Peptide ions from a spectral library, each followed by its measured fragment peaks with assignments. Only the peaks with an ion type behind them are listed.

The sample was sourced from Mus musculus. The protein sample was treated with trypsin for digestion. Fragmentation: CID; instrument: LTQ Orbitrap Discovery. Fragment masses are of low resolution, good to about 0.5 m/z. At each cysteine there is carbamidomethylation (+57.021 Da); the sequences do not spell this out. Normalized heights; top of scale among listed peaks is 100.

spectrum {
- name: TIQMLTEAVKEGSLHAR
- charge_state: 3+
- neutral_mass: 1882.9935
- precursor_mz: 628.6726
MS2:
- 835.7, 100 = y15 2+
- 771.7, 33 = y14 2+
- 826.9, 24 = y15-H2O 2+ or y15-NH3 2+
- 706.1, 12 = y13 2+
- 649.5, 9 = y12 2+
- 557.4, 7 = y15 3+
- 598.9, 4 = y11 2+
- 187.2, 3 = a2
- 769.5, 3 = y7
- 215.1, 3 = b2
- 534.3, 2 = y10 2+
- 449.5, 2 = y8 2+
- 343.3, 2 = b3
- 583.4, 1 = y5
}
P(correct): 99%